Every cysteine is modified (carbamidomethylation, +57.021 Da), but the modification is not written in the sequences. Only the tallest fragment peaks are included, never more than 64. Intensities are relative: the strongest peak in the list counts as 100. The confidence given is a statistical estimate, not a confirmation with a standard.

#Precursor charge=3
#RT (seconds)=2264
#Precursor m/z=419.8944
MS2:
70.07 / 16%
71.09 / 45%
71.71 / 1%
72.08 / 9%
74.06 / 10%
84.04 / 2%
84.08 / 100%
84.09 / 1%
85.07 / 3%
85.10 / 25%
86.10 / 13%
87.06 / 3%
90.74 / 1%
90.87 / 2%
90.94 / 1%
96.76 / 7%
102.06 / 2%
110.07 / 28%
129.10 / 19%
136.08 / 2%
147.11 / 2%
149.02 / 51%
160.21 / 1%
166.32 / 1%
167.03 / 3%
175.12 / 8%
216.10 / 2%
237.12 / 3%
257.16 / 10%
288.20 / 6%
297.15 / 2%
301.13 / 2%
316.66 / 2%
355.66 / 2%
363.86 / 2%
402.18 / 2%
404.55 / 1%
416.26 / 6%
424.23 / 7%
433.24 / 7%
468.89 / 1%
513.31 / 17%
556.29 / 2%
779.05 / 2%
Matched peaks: y1 175.12, y2 288.20, y3 416.26, y4 513.31, y4²⁺ 257.16, y7²⁺ 433.24, y7-H2O²⁺ 424.23, y9-H2O²⁺ 556.29, int(TYH) 402.18, immonium P 70.07, immonium T 74.06, immonium Q-NH3 84.04, immonium K-NH3 84.08, immonium L/I 86.10, immonium N 87.06, immonium H 110.07, immonium Y 136.08
Match: KTYHTNPQIR
Conf.: secure
Formula: C55H88N18O16
Intensity explained: 55%
Backbone bonds with an ion: 5 of 9
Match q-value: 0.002
Protein: Calpain catalytic domain-containing protein (TRIADDRAFT_21543, B3RNL8)
Location: 360-369
Measured neutral mass: 1256.661 Da
Residues whose order the peaks leave open: K1-Y3, H4-N6

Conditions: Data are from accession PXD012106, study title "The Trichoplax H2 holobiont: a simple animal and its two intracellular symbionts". The specimen is from Trichoplax sp. H2. Protease: trypsin. Data were collected with HCD fragmentation on Q Exactive.